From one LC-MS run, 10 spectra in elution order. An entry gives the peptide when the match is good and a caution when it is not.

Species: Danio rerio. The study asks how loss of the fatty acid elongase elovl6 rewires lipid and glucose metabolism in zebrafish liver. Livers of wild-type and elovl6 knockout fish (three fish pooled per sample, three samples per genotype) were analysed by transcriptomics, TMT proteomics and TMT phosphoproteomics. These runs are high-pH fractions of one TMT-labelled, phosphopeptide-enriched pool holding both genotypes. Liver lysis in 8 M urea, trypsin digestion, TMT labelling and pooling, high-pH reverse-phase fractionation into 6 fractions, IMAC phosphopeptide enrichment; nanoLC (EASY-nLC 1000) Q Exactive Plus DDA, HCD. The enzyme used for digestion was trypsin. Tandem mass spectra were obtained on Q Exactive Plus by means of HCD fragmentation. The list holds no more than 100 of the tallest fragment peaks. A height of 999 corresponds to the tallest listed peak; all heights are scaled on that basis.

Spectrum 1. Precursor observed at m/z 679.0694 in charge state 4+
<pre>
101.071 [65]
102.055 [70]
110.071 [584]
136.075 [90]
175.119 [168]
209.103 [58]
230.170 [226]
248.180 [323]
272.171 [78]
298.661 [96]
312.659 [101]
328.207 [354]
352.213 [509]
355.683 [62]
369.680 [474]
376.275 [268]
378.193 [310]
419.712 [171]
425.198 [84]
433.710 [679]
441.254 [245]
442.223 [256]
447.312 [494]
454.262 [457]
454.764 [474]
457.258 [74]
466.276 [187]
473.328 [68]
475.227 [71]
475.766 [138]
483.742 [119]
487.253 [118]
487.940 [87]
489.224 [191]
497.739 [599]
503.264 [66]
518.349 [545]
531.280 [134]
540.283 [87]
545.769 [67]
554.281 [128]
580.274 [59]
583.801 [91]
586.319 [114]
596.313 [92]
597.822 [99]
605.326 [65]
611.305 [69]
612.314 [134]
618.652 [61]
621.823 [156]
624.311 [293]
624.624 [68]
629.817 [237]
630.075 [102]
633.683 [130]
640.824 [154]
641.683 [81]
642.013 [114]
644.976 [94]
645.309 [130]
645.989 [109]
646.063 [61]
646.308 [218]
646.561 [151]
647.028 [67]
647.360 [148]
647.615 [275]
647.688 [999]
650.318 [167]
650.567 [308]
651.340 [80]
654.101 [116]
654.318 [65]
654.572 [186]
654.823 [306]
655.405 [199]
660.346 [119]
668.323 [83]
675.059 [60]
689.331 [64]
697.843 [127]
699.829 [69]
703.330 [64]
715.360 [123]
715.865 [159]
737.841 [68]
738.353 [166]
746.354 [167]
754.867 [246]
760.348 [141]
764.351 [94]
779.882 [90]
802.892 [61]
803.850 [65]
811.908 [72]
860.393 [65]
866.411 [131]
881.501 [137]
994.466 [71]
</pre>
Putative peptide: [+229.1629]-PC[+57.0215]HNQQLNNNSES[+79.9663]PEHAAK[+229.1629]
Posterior probability: 0.95
Protein match: Uracil phosphoribosyltransferase homolog (uprt, Q6NYU7)
Location: 2-20
Observed mass: 2712.248 Da
Fragment ions:
376.275  y1
447.312  y2
518.349  y3
655.405  y4
328.207  y4^2
881.501  y6
441.254  y6^2
803.850  y12^2
860.393  y13^2
487.253  b2
624.311  b3
312.659  b3^2
738.353  b4
369.680  b4^2
866.411  b5
433.710  b5^2
994.466  b6
497.739  b6^2
554.281  b7^2
611.305  b8^2
668.323  b9^2
475.766  y7-H3PO4^2
540.283  y8-H3PO4^2
580.274  y8-H2O^2
583.801  y9-H3PO4^2
640.824  y10-H3PO4^2
697.843  y11-H3PO4^2
754.867  y12-H3PO4^2
425.198  b5-NH3^2
489.224  b6-NH3^2
545.769  b7-NH3^2
760.348  b11-NH3^2
596.313  a3
654.572  p-H3PO4^4
209.103  int HA
101.071  immonium Q
102.055  immonium E
110.071  immonium H
230.170  tag ion
654.823  p-H3PO4^4 iso1

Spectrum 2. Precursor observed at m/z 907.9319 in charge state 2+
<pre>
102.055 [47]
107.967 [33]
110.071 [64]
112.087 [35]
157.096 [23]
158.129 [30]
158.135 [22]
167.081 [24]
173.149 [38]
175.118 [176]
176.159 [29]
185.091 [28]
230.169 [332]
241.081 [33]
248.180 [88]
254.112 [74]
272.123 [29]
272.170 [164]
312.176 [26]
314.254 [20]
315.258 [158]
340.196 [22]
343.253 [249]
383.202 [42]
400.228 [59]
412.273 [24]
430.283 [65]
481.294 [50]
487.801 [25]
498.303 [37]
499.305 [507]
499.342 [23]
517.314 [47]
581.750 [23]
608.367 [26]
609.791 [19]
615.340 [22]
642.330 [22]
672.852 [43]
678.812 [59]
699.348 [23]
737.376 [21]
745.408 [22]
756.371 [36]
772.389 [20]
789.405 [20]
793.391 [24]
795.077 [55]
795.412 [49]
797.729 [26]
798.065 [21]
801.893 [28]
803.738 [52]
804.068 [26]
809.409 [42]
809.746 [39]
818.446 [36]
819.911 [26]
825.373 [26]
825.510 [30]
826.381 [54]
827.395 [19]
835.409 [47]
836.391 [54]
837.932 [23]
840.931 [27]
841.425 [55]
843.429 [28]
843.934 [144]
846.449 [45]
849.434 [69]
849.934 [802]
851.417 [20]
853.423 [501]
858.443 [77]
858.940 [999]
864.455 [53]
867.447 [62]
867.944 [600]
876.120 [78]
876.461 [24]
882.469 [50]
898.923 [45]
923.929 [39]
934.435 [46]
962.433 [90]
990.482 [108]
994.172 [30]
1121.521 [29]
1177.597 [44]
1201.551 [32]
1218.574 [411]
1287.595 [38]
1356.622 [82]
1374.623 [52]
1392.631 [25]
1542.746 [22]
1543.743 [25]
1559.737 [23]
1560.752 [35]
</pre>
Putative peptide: [+229.1629]-ISS[+79.9663]PMHPGGGGQPQR
Posterior probability: 0.98
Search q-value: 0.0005
Protein match: Transcription elongation factor SPT5 (supt5h, Q9DDT5)
Location: 668-682
Observed mass: 1813.849 Da
Fragment ions:
175.118  y1
400.228  y3
642.330  y6
699.348  y7
756.371  y8
853.423  y9
990.482  y10
1121.521  y11
1218.574  y12
609.791  y12^2
343.253  b1
430.283  b2
825.373  b5
962.433  b6
383.202  y3-NH3
836.391  y9-NH3
1201.551  y12-NH3
1374.623  y14-H3PO4
412.273  b2-H2O
499.305  b3-H3PO4
864.455  b6-H3PO4
315.258  a1
934.435  a6
858.940  p-H3PO4^2
898.923  p-H2O^2
110.071  immonium H
112.087  immonium R-NH3
230.169  tag ion

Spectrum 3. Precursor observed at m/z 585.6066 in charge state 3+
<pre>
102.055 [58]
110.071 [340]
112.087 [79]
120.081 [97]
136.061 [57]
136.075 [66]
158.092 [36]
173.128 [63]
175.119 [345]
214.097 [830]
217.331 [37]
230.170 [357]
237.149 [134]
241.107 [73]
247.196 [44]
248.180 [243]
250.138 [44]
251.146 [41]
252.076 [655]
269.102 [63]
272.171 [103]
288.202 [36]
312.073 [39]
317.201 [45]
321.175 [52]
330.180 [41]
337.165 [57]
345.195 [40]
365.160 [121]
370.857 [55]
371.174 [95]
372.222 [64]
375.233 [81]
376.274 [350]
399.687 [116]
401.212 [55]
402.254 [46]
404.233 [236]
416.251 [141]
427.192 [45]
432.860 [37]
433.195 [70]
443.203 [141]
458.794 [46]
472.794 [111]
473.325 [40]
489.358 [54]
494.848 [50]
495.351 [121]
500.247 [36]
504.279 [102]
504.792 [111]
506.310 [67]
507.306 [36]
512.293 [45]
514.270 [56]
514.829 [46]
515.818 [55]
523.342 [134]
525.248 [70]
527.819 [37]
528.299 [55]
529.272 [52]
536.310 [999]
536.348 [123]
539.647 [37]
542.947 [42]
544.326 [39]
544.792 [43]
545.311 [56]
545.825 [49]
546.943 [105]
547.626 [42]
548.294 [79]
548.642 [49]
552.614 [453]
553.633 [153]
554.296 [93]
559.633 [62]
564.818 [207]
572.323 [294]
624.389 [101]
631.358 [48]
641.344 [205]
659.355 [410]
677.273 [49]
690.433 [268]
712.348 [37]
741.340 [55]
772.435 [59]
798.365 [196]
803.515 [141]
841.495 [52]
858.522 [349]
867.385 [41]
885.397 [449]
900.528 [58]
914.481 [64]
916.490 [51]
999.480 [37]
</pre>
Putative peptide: [+229.1629]-SSPASLSGS[+79.9663]C[+57.0215]HSLR
Posterior probability: 0.99
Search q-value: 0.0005
Protein match: Early endosome antigen 1 (si:ch73-95l15.5, E7F6F8)
Location: 275-288
Observed mass: 1753.798 Da
Fragment ions:
175.119  y1
288.202  y2
375.233  y3
512.293  y4
317.201  b1
404.233  b2
572.323  b4
659.355  b5
772.435  b6
916.490  b8
158.092  y1-NH3
741.340  y6-H3PO4
371.174  y6-H3PO4^2
798.365  y7-H3PO4
399.687  y7-H3PO4^2
885.397  y8-H3PO4
443.203  y8-H3PO4^2
641.344  b5-H2O
544.326  a4
631.358  a5
110.071  immonium H
112.087  immonium R-NH3
230.170  tag ion

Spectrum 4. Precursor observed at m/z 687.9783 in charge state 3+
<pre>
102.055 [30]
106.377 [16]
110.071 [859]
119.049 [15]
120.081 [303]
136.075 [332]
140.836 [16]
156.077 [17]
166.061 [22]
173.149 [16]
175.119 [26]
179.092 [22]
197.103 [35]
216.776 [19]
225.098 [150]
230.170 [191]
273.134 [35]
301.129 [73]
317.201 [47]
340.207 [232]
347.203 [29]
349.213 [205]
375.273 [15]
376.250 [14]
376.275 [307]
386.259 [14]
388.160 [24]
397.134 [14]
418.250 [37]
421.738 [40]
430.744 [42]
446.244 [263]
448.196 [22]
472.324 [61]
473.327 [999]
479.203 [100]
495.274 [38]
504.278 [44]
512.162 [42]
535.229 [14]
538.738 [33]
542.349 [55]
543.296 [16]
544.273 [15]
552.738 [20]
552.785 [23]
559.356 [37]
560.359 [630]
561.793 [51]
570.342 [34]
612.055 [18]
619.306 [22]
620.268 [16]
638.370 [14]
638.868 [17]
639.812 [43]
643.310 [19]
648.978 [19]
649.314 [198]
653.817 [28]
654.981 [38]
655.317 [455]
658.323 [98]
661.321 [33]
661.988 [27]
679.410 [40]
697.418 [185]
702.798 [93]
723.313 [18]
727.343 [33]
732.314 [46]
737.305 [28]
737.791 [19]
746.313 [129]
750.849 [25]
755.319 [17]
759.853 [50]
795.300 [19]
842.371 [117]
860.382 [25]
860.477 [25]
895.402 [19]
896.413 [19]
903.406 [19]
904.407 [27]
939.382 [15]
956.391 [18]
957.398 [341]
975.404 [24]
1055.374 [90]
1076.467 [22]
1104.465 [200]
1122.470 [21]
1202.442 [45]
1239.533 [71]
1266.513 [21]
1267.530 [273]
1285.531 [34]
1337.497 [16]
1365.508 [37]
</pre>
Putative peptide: [+229.1629]-SEPDS[+79.9663]DDFYHSPK[+229.1629]
Posterior probability: 0.99
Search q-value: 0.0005
Protein match: DNA topoisomerase I (top1a, Q1ED17)
Location: 113-125
Observed mass: 2060.913 Da
Fragment ions:
376.275  y1
473.327  y2
560.359  y3
697.418  y4
349.213  y4^2
860.477  y5
430.744  y5^2
504.278  y6^2
561.793  y7^2
619.306  y8^2
702.798  y9^2
317.201  b1
446.244  b2
543.296  b3
658.323  b4
1055.374  b7
1202.442  b8
1365.508  b9
795.300  b11^2
542.349  y3-H2O
679.410  y4-H2O
340.207  y4-H2O^2
421.738  y5-H2O^2
495.274  y6-H2O^2
552.785  y7-H2O^2
653.817  y9-H3PO4^2
759.853  y11-H3PO4^2
727.343  b5-H3PO4
842.371  b6-H3PO4
957.398  b7-H3PO4
1104.465  b8-H3PO4
1267.530  b9-H3PO4
746.313  b11-H3PO4^2
418.250  a2
655.317  p-H3PO4^3
197.103  int HS-CO
225.098  int HS
273.134  int YH-CO
301.129  int YH
388.160  int YHS
448.196  int FYH
535.229  int FYHS
102.055  immonium E
110.071  immonium H
120.081  immonium F
136.075  immonium Y
230.170  tag ion

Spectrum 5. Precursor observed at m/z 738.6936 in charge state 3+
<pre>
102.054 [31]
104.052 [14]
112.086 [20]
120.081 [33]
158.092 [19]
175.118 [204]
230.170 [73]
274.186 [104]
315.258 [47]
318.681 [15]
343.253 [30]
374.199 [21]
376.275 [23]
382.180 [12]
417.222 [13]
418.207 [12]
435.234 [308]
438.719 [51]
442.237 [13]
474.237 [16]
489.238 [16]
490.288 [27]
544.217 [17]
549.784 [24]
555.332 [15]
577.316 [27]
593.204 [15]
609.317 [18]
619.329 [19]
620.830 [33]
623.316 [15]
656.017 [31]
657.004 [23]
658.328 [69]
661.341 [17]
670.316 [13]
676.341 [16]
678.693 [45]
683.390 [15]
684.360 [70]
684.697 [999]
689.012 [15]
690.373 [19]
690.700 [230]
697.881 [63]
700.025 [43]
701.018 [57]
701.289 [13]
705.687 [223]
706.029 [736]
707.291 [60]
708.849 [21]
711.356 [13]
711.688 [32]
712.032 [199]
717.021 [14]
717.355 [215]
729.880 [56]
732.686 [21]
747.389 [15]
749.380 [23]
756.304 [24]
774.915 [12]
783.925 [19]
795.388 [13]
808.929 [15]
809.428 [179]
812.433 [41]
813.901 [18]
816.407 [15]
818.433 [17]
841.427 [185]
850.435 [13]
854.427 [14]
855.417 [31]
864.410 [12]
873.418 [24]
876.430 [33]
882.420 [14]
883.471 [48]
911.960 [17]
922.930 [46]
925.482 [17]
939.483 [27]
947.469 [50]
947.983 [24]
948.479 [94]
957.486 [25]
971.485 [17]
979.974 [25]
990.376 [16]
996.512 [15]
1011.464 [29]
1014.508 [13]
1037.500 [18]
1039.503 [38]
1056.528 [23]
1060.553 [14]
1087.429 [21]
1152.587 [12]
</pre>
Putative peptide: [+229.1629]-LM[+15.9949]EQEALGGAGRPGS[+79.9663]PYR
Posterior probability: 0.99
Protein match: Nuclear receptor corepressor 1 isoform X1 (ncor1, A0A8M3B2M9)
Location: 1019-1036
Observed mass: 2213.059 Da
Fragment ions:
175.118  y1
435.234  y3
756.304  y6
343.253  b1
490.288  b2
619.329  b3
747.389  b4
876.430  b5
947.469  b6
1060.553  b7
729.880  b12^2
158.092  y1-NH3
417.222  y3-H2O
418.207  y3-NH3
658.328  y6-H3PO4
1056.528  y11-H3PO4
620.830  y13-H3PO4^2
749.380  y15-H3PO4^2
813.901  y16-H3PO4^2
555.332  b3-CH4SO
683.390  b4-CH4SO
812.433  b5-CH4SO
883.471  b6-CH4SO
841.427  b15-H3PO4^2
971.485  b17-H3PO4^2
1011.464  b17-H2O^2
315.258  a1
706.029  p-H3PO4^3
717.355  p-CH4SO^3
732.686  p-H2O^3
102.054  immonium E
104.052  immonium M
112.086  immonium R-NH3
230.170  tag ion

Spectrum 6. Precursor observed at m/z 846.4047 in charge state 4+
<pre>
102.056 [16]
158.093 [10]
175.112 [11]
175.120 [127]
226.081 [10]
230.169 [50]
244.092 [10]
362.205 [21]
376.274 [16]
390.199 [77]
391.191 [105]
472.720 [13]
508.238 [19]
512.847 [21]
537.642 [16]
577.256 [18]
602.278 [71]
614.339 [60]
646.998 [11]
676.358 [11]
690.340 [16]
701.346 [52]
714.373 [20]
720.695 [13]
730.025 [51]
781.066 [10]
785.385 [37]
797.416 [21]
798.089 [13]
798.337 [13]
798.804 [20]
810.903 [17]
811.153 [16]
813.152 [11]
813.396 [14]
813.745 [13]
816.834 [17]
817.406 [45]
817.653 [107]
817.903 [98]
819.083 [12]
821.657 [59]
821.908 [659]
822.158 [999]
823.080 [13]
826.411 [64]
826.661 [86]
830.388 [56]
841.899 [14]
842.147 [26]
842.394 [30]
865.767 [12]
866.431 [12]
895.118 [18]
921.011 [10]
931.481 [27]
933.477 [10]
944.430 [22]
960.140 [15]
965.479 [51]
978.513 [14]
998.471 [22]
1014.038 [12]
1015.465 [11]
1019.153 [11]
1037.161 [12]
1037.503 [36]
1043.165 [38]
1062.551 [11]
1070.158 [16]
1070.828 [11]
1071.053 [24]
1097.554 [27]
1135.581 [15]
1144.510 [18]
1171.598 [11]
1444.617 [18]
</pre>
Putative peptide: [+229.1629]-C[+57.0215]PDVENAENADTERK[+229.1629]PS[+79.9663]LQIADTDR
Posterior probability: 0.85
Also possible: [+229.1629]-C[+57.0215]PDVENAENADT[+79.9663]ERK[+229.1629]PSLQIADTDR - 0.15
The doubt is over which residue is modified.
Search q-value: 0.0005
Protein match: Phospholipid phosphatase 2 (plpp2a, E7F890)
Location: 253-277
Observed mass: 3381.590 Da
Fragment ions under the best match:
175.120  y1
391.191  y3
577.256  y5
690.340  y6
931.481  y8
646.998  y14^3
998.471  y24^3
390.199  b1
602.278  b3
701.346  b4
830.388  b5
944.430  b6
1015.465  b7
1144.510  b8
1444.617  b11
730.025  b15^3
1070.158  b24^3
158.093  y1-NH3
1097.554  y10-H3PO4
921.011  y14-H3PO4^2
978.513  y15-H3PO4^2
1014.038  y16-H3PO4^2
1071.053  y17-H3PO4^2
1135.581  y18-H3PO4^2
362.205  a1
821.908  p-H3PO4^4
841.899  p-H2O^4
842.147  p-NH3^4
226.081  int EN-H2O
244.092  int EN
102.056  immonium E
230.169  tag ion
822.158  p-H3PO4^4 iso1
842.394  p-NH3^4 iso1

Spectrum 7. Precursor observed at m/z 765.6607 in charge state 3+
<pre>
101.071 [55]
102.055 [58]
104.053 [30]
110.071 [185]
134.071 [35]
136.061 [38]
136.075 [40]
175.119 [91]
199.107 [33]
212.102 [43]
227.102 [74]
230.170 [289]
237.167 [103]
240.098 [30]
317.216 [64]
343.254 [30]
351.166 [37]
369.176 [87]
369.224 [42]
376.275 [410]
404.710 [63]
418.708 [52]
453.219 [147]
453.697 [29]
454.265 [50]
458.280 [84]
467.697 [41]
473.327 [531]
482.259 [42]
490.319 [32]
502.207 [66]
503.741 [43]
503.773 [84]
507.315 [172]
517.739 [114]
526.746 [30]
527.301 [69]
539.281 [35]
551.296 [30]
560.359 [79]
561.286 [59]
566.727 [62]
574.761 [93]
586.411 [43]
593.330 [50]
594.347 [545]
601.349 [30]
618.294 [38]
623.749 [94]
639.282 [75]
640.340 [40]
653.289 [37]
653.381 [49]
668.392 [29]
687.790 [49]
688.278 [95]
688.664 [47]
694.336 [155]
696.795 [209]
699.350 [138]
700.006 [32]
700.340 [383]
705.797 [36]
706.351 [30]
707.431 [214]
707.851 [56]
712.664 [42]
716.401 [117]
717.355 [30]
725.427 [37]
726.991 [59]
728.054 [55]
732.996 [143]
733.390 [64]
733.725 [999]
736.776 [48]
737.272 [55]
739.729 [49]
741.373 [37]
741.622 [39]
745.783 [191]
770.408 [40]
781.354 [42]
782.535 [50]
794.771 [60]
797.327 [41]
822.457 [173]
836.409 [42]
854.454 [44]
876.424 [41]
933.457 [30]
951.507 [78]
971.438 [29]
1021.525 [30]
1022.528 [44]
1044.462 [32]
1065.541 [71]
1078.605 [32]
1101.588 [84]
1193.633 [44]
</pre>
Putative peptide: [+229.1629]-LDS[+79.9663]GDHS[+79.9663]ENEDISMK[+229.1629]
Posterior probability: 0.99
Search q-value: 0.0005
Protein match: PDS5 cohesin-associated factor B (pds5b, A0A0R4IP12)
Location: 1173-1187
Observed mass: 2293.960 Da
Fragment ions:
376.275  y1
507.315  y2
594.347  y3
707.431  y4
822.457  y5
951.507  y6
1065.541  y7
343.254  b1
458.280  b2
797.327  b5
467.697  b6^2
794.771  b11^2
527.301  b3-H3PO4
699.350  b5-H3PO4
836.409  b6-H3PO4
418.708  b6-H3PO4^2
502.207  b7-H3PO4^2
566.727  b8-H3PO4^2
623.749  b9-H3PO4^2
745.783  b11-H3PO4^2
732.996  p-H3PO4^3
102.055  immonium E
104.053  immonium M
110.071  immonium H
230.170  tag ion

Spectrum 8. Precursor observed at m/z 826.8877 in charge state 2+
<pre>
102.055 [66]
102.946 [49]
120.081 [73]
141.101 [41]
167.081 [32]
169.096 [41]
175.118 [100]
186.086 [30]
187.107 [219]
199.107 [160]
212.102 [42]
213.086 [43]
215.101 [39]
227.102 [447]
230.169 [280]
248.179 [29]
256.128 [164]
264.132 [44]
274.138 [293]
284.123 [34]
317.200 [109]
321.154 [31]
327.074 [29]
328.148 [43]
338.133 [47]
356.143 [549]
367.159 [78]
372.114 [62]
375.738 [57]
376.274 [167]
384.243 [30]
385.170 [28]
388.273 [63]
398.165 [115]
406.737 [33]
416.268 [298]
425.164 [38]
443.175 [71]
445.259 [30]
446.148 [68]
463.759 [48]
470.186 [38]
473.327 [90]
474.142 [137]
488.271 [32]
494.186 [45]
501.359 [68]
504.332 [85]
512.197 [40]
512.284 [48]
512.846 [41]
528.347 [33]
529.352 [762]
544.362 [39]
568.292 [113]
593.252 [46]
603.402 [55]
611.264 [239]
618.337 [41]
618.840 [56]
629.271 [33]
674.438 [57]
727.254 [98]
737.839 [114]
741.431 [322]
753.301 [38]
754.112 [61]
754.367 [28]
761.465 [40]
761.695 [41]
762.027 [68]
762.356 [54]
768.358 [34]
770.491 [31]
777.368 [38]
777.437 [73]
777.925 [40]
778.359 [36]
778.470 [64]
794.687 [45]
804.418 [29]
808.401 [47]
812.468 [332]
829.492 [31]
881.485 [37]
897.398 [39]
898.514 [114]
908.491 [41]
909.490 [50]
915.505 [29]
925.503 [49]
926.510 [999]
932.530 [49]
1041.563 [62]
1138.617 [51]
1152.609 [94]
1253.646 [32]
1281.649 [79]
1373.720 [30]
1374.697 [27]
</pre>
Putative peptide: [+229.1629]-SVLPDANPEESS[+79.9663]V
Posterior probability: 0.80
Also possible: [+229.1629]-SVLPDANPEES[+79.9663]SV - 0.15
The doubt is over which residue is modified.
Protein match: Semaphorin-4C isoform X1 (sema4c, A0AC58JJM1)
Location: 851-863
Observed mass: 1651.761 Da
Fragment ions under the best match:
372.114  y3
727.254  y6
317.200  b1
416.268  b2
529.352  b3
741.431  b5
812.468  b6
926.510  b7
1152.609  b9
1281.649  b10
187.107  y2-H3PO4
274.138  y3-H3PO4
629.271  y6-H3PO4
909.490  b7-NH3
388.273  a2
501.359  a3
898.514  a7
1253.646  a10
186.086  int AN
199.107  int PE-CO
212.102  int NP
213.086  int PD
227.102  int PE
284.123  int PDA
338.133  int PEE-H2O
356.143  int PEE
398.165  int PDAN
443.175  int PEES
470.186  int NPEE
102.055  immonium E
230.169  tag ion

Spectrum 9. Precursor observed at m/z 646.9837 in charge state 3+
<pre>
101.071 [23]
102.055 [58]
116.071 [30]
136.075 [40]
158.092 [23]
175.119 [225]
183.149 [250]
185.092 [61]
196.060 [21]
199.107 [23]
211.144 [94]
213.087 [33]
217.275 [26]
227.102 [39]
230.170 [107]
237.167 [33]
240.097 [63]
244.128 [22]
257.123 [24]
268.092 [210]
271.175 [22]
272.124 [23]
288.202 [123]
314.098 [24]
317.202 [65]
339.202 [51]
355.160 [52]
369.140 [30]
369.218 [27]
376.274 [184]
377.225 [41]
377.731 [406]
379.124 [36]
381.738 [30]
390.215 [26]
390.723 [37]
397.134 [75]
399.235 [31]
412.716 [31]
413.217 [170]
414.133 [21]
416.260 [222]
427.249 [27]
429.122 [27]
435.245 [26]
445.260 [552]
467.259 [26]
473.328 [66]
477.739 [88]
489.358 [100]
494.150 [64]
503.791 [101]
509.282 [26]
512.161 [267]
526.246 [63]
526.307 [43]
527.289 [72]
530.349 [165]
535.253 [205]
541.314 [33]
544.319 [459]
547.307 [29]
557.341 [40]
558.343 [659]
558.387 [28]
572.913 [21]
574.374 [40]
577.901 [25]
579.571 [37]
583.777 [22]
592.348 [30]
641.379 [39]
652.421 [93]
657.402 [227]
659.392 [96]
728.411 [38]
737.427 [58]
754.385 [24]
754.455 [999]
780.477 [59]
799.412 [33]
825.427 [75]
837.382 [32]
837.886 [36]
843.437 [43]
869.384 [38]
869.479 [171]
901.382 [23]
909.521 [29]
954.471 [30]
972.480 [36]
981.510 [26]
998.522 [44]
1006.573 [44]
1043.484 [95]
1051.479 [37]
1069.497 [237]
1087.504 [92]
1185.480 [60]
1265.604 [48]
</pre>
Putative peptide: [+229.1629]-SQLTS[+79.9663]DEDPLQQLR
Posterior probability: 0.98
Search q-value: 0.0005
Protein match: Si:ch211-288g17.4 (si:ch211-288g17.4, F6NMD4)
Location: 400-413
Observed mass: 1937.929 Da
Fragment ions:
175.119  y1
288.202  y2
416.260  y3
544.319  y4
657.402  y5
754.455  y6
377.731  y6^2
869.479  y7
435.245  y7^2
998.522  y8
317.202  b1
445.260  b2
558.343  b3
659.392  b4
1185.480  b8
158.092  y1-NH3
271.175  y2-NH3
399.235  y3-NH3
526.307  y4-H2O
527.289  y4-NH3
737.427  y6-NH3
369.218  y6-NH3^2
427.249  b2-H2O
541.314  b3-NH3
641.379  b4-H2O
728.411  b5-H3PO4
843.437  b6-H3PO4
972.480  b7-H3PO4
1087.504  b8-H3PO4
530.349  a3
183.149  int PL-CO
185.092  int DP-CO
211.144  int PL
213.087  int DP
257.123  int QQ
339.202  int PLQ
467.259  int PLQQ
101.071  immonium Q
102.055  immonium E
230.170  tag ion

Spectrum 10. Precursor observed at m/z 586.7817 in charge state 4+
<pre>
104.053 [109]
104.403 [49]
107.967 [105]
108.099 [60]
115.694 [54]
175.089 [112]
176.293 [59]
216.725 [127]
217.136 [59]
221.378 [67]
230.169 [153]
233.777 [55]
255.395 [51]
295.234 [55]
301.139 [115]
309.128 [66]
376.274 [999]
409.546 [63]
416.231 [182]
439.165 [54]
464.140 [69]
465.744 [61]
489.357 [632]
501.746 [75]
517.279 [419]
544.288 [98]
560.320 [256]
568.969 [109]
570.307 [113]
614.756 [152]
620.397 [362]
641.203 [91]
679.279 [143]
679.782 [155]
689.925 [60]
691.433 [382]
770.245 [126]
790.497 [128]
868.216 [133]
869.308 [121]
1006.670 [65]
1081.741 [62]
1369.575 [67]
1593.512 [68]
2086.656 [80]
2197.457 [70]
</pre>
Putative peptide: [+229.1629]-ADTAPS[+79.9663]EDDDEVVAMIK[+229.1629]
Posterior probability: 0.90
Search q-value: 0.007
Protein match: NFU1 iron-sulfur cluster scaffold homolog, mitochondrial isoform X1 (nfu1, A0AC58G6J7)
Location: 168-184
Observed mass: 2343.098 Da
Fragment ions:
376.274  y1
489.357  y2
620.397  y3
691.433  y4
790.497  y5
416.231  b2
517.279  b3
570.307  b4-H2O
104.053  immonium M
230.169  tag ion